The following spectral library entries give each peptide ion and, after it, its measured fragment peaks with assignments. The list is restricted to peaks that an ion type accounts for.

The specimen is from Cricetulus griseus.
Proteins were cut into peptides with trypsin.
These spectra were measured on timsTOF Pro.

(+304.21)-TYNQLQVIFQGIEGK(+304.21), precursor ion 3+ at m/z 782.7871
120.08	999	F immonium
136.08	662	Y immonium
508.34	283	y2
569.32	99	b2
620.36	84	y3-NH3
637.38	379	y3
683.36	204	b3
750.47	121	y4
807.49	551	y5
811.43	874	b4
918.52	84	y6-NH3
924.51	421	b5
935.54	105	y6
1052.56	303	b6
1082.62	150	y7
1151.63	116	b7
1264.71	113	b8
Est. probability: 99%

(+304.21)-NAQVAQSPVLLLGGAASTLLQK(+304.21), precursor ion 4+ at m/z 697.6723
310.21	111	int(PVL)
397.25	55	int(SPVL)
419.26	179	b1
423.30	60	int(PVLL)
451.32	366	y1
490.29	237	b2
561.37	59	y2-H2O
562.35	120	y2-NH3
579.38	474	y2
590.35	143	a3
618.35	999	b3
689.42	128	a4
692.46	419	y3
717.42	523	b4
760.47	57	a5
788.46	537	b5
805.54	101	y4
906.59	53	y5
916.52	306	b6
985.54	371	b7-H2O
1003.55	404	b7
1082.59	81	b8-H2O
1294.74	91	b10-H2O
1407.82	67	b11-H2O
Est. probability: 99%